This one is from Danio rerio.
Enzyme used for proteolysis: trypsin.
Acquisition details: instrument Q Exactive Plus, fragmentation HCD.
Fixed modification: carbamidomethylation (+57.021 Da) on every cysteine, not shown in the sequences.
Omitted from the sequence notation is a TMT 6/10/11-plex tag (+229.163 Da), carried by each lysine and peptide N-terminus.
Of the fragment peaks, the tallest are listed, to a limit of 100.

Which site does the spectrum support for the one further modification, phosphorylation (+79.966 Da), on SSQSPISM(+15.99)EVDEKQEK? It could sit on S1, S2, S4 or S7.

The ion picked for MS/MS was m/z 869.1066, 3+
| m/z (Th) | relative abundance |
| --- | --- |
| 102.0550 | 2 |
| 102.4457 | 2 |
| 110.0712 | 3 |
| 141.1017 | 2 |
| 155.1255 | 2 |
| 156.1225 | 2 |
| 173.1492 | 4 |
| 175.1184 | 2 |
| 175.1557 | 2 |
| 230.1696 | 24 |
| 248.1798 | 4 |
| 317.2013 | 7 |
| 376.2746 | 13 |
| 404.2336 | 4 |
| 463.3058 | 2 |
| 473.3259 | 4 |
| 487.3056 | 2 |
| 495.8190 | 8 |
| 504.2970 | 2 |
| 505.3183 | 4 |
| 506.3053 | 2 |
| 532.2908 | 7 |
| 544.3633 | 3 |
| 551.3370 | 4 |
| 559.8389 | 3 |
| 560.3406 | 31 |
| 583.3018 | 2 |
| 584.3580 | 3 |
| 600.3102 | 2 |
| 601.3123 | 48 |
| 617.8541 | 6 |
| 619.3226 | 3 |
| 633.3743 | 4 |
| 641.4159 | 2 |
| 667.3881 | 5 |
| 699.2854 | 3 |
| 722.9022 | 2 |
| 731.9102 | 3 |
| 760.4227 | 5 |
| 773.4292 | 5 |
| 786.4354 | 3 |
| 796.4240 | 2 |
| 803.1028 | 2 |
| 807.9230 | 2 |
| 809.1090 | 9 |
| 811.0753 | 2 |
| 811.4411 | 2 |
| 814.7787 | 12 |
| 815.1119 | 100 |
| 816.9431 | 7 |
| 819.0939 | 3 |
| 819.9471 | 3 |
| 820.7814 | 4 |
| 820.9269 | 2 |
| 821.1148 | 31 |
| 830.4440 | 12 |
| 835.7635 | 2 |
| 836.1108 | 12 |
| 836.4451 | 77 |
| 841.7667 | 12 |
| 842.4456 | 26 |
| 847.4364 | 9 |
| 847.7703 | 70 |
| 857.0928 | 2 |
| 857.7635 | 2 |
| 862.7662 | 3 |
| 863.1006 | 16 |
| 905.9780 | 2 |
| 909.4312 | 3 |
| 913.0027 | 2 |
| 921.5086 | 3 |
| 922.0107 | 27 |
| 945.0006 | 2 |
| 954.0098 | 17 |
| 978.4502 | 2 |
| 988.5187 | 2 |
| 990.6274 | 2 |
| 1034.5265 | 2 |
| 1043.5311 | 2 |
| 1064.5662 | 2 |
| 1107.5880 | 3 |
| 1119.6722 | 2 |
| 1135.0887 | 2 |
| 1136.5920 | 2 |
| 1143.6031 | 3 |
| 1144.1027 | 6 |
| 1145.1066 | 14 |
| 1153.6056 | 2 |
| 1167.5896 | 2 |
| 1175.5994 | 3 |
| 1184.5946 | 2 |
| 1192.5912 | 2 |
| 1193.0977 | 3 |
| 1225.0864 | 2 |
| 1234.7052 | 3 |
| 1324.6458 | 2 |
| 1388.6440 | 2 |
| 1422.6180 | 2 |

The modification is assigned to S4: SSQS(+79.97)PISM(+15.99)EVDEKQEK. Looking at b2 at 404.2336 and b3 at 532.2908, the match is with S4, not with S2. Take b1 at 317.2013, b2 at 404.2336 and b3 at 532.2908: this evidence fits S4 and not S1. Supporting ion data: b4 at 699.2854, b6 at 909.4312 and y12(2+) at 954.0098. Fit: S4, not S7.

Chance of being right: 0.99
Matched peaks: 836.4451 [precursor-H3PO4(3+)] | 847.7703 [precursor-CH4SO(3+)] | 601.3123 [b4-H3PO4] | 560.3406 [y5(2+)] | 922.0107 [y12-CH4SO(2+)] | 230.1696 [whole tag] | 954.0098 [y12(2+)] | 863.1006 [precursor-H2O(3+)] | 376.2746 [y1] | 495.8190 [y4(2+)] | 317.2013 [b1] | 532.2908 [b3] | 617.8541 [y6(2+)] | 667.3881 [y7(2+)] | 505.3183 [y2] | 551.3370 [y5-H2O(2+)] | 633.3743 [y3] | 404.2336 [b2] | 909.4312 [b6] | 1234.7052 [y6] | 699.2854 [b4] | 731.9102 [y8(2+)] | 1388.6440 [b11-H3PO4] | 504.2970 [a3] | 978.4502 [b7-H2O] | 1119.6722 [y5] | 722.9022 [y8-H2O(2+)] | 945.0006 [y12-H2O(2+)] | 988.5187 [y13-H3PO4(2+)] | 102.0550 [E immonium] | 487.3056 [y2-H2O] | 811.4411 [b6-H3PO4] | 990.6274 [y4] | 796.4240 [y9-H2O(2+)]